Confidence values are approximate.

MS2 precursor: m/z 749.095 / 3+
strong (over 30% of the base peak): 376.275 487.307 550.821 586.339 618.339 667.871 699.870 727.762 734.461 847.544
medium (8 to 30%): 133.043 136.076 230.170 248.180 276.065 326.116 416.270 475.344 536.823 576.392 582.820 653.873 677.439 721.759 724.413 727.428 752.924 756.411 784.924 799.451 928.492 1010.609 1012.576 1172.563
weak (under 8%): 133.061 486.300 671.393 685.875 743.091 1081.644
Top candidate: (tmt)-M(ox)K(tmt)ETAEAYLGTTVK(tmt) (99%)
Monoisotopic mass: 2244.2644 Da | Share of listed intensity explained: 62% | Bonds covered: 9 of 13 | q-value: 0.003 | Order taken from the database: M1-K2, E3-E6
Fragment annotation: 727.762 parent-CH4SO+++, 734.461 b2+, 376.275 y1+, 699.870 b8++, 618.339 b7++, 487.307 internal K(tmt)E, 847.544 y6+, 230.170 whole tag, 475.344 y2+, 677.439 y4+, 576.392 y3+, 582.820 b6++, 756.411 b9++, 136.076 imm Y, 1010.609 y7+, 784.924 b10++, 1081.644 y8+, 743.091 parent-H2O+++

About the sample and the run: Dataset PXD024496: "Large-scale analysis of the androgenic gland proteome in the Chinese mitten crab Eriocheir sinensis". In terms of species, the sample is from Eriocheir sinensis. Experimental condition: material: androgenic gland. enzyme=trypsin. Measured on Q Exactive HF (HCD).